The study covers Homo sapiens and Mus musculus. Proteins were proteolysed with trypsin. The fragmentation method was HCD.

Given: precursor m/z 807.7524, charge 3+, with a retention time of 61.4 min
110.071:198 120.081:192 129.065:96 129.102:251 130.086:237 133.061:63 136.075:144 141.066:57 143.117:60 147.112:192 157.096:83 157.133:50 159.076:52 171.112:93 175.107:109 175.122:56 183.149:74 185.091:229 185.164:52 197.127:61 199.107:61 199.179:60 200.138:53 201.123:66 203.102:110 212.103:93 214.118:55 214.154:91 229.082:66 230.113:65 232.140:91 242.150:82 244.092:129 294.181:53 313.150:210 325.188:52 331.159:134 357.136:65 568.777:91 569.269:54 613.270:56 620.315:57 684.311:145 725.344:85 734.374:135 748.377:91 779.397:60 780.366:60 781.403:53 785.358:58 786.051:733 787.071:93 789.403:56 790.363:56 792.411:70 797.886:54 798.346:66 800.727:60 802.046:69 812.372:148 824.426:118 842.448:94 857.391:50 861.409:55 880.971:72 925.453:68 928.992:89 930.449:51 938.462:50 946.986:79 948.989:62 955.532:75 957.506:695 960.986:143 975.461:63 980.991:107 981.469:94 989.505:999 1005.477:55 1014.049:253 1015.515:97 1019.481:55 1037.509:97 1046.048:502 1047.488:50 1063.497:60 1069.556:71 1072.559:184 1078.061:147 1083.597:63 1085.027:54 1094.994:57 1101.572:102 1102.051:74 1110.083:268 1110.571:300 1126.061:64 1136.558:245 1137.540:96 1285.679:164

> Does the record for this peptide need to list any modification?
Yes, record carbamidomethylation on C6 and oxidation on M18.

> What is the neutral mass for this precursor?
Computed: 2420.235 Da. Method: (m/z − 1.00728) × 3.

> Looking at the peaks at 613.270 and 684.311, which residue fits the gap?
The gap comes to 71.041. The residue that fits is alanine (A), residue mass 71.037.

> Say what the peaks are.
175.122: y1; 613.270: y4; 684.311: y5; 812.372: y6; 925.453: y7; 1136.558: y9; 568.777: y9++; 824.426: y13++; 880.971: y14++; 960.986: y15++; 989.505: y16++; 1046.048: y17++; 1110.083: y18++; 203.102: b2; 331.159: b3; 1285.679: b11; 620.315: y5-CH4SO; 928.992: y15-CH4SO++; 957.506: y16-CH4SO++; 980.991: y16-NH3++; 1014.049: y17-CH4SO++; 1101.572: y18-NH3++; 185.091: b2-H2O; 313.150: b3-H2O; 175.107: a2; 325.188: int(PNL); 136.075: Imm-Y

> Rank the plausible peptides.
  TTQIGC[Carbamidomethyl]LLRLEPNLQAQM[Oxidation]YR 0.99

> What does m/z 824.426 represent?
The ion at m/z 824.426 is y13++, corresponding to the last 13 residues (LRLEPNLQAQMYR), charge 2+.

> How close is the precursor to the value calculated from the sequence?
theoretical_mz=807.7508; error=+2.0 ppm.

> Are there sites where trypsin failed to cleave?
The sequence shows 1: after R9.

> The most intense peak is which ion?
The signal at m/z 989.505 is annotated y16++: the last 16 residues (GCLLRLEPNLQAQMYR), charge 2+.